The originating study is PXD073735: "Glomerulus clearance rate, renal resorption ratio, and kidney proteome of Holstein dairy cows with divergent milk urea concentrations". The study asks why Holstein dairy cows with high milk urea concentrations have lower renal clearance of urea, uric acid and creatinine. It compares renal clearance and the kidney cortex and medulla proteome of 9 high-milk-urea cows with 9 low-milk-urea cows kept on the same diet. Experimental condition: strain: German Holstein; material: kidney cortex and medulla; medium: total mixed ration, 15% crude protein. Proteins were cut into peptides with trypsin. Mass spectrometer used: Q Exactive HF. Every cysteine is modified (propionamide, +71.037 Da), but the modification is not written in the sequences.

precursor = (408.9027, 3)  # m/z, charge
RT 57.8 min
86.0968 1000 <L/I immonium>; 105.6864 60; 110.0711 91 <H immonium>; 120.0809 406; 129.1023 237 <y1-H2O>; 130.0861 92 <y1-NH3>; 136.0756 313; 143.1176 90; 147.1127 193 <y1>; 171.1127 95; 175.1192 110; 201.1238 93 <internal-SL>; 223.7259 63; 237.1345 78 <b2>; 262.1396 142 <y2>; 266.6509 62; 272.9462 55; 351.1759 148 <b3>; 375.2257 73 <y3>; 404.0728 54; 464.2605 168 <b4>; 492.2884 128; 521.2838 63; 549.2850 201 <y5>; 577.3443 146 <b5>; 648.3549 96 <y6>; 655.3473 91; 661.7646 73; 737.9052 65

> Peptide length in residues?
11 residues long.

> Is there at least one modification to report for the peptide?
No modifications to list.

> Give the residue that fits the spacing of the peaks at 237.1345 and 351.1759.
A residue mass of 114.0429, that of asparagine (N), matches the observed gap of 114.0414.

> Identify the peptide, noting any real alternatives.
VHNLLVSSLDK
Probability: 0.99
Runners-up: n/a

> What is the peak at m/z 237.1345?
The identity of the m/z 237.1345 peak is b2: the first 2 residues (VH), charge 1+.

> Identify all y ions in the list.
y1, y2, y3, y5 and y6.

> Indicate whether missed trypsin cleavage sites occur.
Missed sites: 0.